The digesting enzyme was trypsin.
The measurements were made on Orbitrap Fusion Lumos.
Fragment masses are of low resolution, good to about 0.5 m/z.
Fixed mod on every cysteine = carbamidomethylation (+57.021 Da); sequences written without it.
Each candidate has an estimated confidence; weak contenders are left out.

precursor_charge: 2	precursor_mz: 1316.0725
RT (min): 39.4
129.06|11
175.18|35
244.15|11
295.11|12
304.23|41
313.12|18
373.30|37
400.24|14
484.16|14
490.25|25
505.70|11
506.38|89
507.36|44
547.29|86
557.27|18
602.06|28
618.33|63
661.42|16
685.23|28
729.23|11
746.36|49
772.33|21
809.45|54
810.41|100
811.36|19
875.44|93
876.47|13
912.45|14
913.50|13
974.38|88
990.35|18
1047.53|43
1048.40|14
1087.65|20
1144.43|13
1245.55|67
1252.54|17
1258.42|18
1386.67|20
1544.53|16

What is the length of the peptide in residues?
Number of residues: 25.

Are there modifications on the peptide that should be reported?
No modifications to list.

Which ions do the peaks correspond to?
175.18: y1+ +R | 304.23: y2+ +E | 490.25: y4+ +GE | 547.29: y5+ +G | 618.33: y6+ +A | 746.36: y7+ +Q | 875.44: y8+ +E | 990.35: y9+ +D | 1047.53: y10+ +G | 1245.55: y12+ +PT | 1544.53: y15+ +GNQ | 244.15: b2+ +KD | 373.30: b3+ +E | 557.27: b5+ +PS | 685.23: b6+ +Q | 772.33: b7+ +S | 974.38: b9+ +SD | 1087.65: b10+ +L | 1144.43: b11+ +G | 1386.67: b13+ +NQ | 876.47: y8+ iso1 | 1048.40: y10+ iso1

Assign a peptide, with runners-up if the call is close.
KDEPSQSSDLGNQPTGDEQAGGEER
Confidence: very strong, 99%

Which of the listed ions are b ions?
b2, b3, b5, b6, b7, b9, b10, b11 and b13.

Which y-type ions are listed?
y1, y2, y4, y5, y6, y7, y8, y9, y10, y12 and y15.

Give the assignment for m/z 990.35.
The identity of the m/z 990.35 peak is y9+: the last 9 residues (DEQAGGEER), charge 1+.